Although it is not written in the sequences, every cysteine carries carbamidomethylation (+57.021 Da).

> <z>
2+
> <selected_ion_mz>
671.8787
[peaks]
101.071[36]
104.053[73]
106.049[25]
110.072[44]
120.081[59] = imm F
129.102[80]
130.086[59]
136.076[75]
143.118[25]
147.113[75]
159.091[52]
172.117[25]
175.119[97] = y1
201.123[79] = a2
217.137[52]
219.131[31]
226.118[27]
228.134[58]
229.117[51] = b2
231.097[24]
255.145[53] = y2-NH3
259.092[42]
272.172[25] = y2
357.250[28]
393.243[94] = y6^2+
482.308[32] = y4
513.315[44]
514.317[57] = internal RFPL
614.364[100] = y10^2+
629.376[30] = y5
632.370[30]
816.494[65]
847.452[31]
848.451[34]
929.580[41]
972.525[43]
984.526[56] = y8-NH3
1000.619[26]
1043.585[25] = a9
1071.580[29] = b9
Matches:
  DLITDRFPLPR: almost certain, 99%
Theoretical neutral mass: 1341.7405 Da; Mass error: +1.8 ppm; Intensity explained: 41%; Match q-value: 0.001; From protein: Protein transport protein sec23 (sec23-1, Q9C284); Residues: 700-710; Taxon: Neurospora crassa; Neutral mass: 1341.743 Da; Order taken from the database: I3-D5, P8-L9

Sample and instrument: Taxon: Neurospora crassa. The sample: strain: FGSC 2489; genotype: wild type; medium: Vogel's salts, pre-grown on 2% sucrose; treatment: glucomannodextrins; dose: 2 mM; time: 2 minute. The proteins had been digested by trypsin. Spectra were acquired on Q Exactive.